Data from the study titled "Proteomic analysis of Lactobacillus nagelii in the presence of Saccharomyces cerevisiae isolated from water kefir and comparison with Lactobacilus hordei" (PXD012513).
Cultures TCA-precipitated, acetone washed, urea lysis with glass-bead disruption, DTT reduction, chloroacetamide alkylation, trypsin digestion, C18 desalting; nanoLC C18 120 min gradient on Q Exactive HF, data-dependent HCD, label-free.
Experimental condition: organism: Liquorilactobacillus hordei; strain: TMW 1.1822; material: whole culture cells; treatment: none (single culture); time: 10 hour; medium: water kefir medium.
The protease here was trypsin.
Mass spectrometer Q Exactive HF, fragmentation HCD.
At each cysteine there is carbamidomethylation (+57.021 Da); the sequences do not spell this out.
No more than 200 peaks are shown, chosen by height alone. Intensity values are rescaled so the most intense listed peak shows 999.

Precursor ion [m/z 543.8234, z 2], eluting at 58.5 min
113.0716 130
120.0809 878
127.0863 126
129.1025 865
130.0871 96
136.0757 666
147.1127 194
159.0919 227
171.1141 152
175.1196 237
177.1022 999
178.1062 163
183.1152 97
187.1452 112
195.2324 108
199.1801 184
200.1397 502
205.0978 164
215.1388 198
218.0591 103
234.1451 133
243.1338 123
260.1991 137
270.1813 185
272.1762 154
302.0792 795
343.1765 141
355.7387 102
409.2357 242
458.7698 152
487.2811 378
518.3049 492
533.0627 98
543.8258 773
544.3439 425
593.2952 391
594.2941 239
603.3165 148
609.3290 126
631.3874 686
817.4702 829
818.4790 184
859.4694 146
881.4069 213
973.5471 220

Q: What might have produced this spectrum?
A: IGVWLTNKR
Confidence: 99%

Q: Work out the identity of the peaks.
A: 175.1196 y_1, 518.3049 y_4, 631.3874 y_5, 817.4702 y_6, 409.2357 y_6^2, 458.7698 y_7^2, 973.5471 y_8, 487.2811 y_8^2, 171.1141 b_2, 270.1813 b_3, 543.8258 p^2, 343.1765 int GVW, 159.0919 imm. W, 818.4790 y_6 13C

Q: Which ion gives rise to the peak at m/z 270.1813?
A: The annotation at m/z 270.1813 is b_3, which stands for the first 3 residues (IGV), charge 1+.

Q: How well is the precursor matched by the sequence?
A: The theoretical value, m/z 543.8246, yields a relative error of -2.1 ppm.

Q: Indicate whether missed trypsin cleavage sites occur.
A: Total missed: 1 (after K8).